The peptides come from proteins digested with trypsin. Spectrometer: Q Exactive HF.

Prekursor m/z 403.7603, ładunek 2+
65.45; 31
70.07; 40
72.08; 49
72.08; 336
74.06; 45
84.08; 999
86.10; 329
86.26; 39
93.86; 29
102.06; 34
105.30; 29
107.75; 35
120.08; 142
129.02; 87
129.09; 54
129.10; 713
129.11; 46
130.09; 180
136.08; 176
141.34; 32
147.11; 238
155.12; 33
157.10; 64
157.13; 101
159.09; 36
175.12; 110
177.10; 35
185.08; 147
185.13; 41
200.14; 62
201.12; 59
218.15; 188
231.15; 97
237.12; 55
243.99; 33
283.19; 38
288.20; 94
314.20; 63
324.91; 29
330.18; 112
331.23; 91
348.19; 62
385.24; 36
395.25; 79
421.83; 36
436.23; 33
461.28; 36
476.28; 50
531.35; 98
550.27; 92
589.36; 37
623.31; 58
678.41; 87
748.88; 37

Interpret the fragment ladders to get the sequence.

The precursor's neutral mass is 805.506 Da, given m/z 403.7603 and charge 2+.

The y-ion series, read from the C-terminus, with a start of 19.018 (water plus a proton):
y1 147.11: +128.09 = K
y2 218.15: +71.04 = A
y3 331.23: +113.08 = L/I
y5 531.35: +200.12 = a gap, perhaps L/I + S, or T + V
y6 678.41: +147.06 = F
From the final y ion to the whole peptide (MH+): 128.10 = K

Putting the steps together: KF[200.12]LAK. This is not a full sequence. Mass does not tell L from I, so L stands for either.

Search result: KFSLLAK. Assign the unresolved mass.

SL weighs 200.116, for the gap of 200.12.
The whole peptide comes to 805.506 Da, against 805.506 measured.

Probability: 98%
Peak assignments:
147.11 y1
218.15 y2
331.23 y3
531.35 y5
678.41 y6
476.28 b4
129.10 y1-H2O
130.09 y1-NH3
200.14 y2-H2O
201.12 y2-NH3
314.20 y3-NH3
395.25 precursor-NH3++
330.18 int(FSL-H2O)
348.19 int(FSL)
461.28 int(FSLL)
84.08 imm(K-NH3)
86.10 imm(L/I)
120.08 imm(F)